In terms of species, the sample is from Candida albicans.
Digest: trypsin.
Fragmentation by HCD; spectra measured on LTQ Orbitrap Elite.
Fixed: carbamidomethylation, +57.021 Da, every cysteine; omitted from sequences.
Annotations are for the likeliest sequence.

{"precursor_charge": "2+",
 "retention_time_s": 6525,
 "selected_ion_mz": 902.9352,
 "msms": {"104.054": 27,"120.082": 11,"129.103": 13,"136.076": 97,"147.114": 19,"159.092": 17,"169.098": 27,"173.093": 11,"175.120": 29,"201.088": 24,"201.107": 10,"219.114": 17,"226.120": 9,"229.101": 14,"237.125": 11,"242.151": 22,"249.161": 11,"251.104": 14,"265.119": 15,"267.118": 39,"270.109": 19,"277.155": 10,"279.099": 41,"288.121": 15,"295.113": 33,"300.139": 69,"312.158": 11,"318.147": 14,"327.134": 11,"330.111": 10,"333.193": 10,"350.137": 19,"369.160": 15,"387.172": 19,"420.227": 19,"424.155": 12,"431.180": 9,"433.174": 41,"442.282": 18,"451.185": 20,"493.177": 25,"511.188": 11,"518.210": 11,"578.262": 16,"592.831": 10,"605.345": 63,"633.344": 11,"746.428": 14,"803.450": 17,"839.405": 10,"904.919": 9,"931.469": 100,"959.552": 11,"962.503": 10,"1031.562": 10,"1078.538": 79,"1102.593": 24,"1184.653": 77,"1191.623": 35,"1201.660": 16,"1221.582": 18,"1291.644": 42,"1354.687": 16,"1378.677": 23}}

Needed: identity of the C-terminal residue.
Arginine (R).

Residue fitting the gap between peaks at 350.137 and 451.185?
The gap amounts to 101.048; the matching residue is threonine (T) at residue mass 101.048.

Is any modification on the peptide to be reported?
No modifications to list.

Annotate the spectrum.
120.082 = immonium F | 136.076 = immonium Y | 175.120 = y1 | 251.104 = a2 | 270.109 = internal-DAT-H2O | 279.099 = b2 | 288.121 = internal-DAT | 327.134 = internal-PND | 350.137 = b3 | 433.174 = b4-H2O | 442.282 = y4 | 451.185 = b4 | 605.345 = y5 | 931.469 = y8 | 1078.538 = y9 | 1191.623 = y10 | 1354.687 = y11

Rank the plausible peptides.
{"YDATYIFPNDYPAVR": "99%"}

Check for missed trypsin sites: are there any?
No, none.

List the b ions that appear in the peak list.
b2, b3 and b4.